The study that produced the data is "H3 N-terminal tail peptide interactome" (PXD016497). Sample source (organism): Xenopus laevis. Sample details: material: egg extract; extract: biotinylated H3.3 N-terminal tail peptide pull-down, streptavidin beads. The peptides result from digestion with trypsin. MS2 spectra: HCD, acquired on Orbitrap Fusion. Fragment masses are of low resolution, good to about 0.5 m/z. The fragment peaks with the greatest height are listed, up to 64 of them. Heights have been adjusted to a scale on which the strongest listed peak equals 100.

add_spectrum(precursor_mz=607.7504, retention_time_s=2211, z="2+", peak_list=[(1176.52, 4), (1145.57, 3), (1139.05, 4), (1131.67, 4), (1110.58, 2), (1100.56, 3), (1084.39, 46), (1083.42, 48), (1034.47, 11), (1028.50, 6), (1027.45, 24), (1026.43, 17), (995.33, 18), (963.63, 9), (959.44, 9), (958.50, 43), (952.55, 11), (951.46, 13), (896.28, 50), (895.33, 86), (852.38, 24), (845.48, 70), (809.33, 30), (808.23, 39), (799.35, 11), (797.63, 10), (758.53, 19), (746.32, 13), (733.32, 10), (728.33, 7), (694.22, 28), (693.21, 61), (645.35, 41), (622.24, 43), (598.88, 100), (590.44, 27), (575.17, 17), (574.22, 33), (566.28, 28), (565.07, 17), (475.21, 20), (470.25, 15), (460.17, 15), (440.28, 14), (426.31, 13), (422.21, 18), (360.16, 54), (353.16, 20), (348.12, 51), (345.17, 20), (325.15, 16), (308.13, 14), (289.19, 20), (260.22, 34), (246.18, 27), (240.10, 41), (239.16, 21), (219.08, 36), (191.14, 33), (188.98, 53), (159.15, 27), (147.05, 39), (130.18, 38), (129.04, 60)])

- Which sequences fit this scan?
  MGMSDAFDQGR 99%

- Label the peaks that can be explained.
  - b2+, 188.98
- y3+, 360.16
- y4+, 475.21
- prec-H2O++, 598.88
- y5+, 622.24
- y6+, 693.21
- y6+ isotope, 694.22
- y7+, 808.23
- y8+, 895.33
- y8+ isotope, 896.28
- y9+, 1026.43
- y10+, 1083.42

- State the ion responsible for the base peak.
  The peak at m/z 598.88 is prec-H2O++: the whole peptide after loss of water.

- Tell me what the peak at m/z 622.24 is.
  It is y5+ at m/z 622.24: the last 5 residues (FDQGR), charge 1+.

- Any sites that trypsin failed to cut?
  The peptide contains none.